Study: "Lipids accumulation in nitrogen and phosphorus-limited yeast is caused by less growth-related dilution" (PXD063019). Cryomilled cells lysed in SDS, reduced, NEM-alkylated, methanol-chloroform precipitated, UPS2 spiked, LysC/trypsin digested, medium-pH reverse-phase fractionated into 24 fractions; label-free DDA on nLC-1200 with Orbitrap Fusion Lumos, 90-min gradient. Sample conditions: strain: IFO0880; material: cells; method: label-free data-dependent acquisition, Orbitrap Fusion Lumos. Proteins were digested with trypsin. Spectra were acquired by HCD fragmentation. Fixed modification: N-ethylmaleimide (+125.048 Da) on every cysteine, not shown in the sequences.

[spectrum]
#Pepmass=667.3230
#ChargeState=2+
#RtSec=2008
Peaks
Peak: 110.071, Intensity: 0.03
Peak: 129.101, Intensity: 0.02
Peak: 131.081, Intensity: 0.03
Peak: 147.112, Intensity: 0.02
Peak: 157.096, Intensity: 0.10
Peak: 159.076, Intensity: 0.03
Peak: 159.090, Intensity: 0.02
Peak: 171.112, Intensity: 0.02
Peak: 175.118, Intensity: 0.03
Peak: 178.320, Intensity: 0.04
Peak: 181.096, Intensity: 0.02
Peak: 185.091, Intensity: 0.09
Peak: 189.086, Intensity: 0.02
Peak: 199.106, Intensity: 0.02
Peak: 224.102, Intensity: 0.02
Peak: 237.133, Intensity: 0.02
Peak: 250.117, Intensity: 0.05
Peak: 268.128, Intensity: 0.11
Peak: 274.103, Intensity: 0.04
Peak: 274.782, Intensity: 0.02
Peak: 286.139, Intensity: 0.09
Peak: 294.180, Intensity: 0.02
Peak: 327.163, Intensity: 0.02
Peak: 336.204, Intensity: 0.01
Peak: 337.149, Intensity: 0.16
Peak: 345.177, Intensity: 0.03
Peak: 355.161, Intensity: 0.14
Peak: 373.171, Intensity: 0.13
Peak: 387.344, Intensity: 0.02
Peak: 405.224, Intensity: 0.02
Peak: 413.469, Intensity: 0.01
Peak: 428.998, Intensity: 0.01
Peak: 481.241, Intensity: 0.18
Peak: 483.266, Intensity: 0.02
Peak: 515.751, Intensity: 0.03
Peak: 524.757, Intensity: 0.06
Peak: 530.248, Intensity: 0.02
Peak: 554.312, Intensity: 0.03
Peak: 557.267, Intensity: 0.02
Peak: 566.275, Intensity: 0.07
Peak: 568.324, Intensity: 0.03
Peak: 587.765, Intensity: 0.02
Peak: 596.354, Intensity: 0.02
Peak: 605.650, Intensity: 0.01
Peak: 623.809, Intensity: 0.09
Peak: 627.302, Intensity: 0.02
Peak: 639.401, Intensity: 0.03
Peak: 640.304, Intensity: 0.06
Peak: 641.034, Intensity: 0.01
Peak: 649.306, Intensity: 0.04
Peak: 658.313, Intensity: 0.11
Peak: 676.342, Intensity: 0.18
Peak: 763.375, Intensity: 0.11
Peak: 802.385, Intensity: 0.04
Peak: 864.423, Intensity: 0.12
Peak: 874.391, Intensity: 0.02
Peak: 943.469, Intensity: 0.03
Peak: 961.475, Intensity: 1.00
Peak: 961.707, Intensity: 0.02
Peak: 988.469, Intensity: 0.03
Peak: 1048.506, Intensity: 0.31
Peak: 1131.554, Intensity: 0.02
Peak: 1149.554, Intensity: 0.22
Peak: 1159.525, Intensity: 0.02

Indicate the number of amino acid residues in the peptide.
The peptide has 13 residues.

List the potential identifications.
SPTSPTSPSSMVR
Certainty: 99%

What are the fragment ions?
mz,ion
157.096,a2+
171.112,internal-PT-CO
175.118,y1+
181.096,internal-PT-H2O
185.091,b2+
189.086,internal-TS
199.106,internal-PT
268.128,b3-H2O+
286.139,b3+
345.177,a4+
355.161,b4-H2O+
373.171,b4+
405.224,y3+
481.241,y9++
515.751,y10-H2O++
524.757,y10++
566.275,y11-H2O++
623.809,y12++
676.342,y6+
763.375,y7+
864.423,y8+
943.469,y9-H2O+
961.475,y9+
1048.506,y10+
1149.554,y11+
1159.525,b12+

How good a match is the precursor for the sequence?
The calculated m/z is 667.3245, so the error is -2.2 ppm.

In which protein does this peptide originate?
F-box domain-containing protein (AAT19DRAFT_10508, A0A2S9ZYX9, Rhodotorula toruloides), residues 809 to 821; it is shared, with other genes numbering 1.

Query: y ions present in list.
y1, y3, y6, y7, y8, y9, y10, y11 and y12.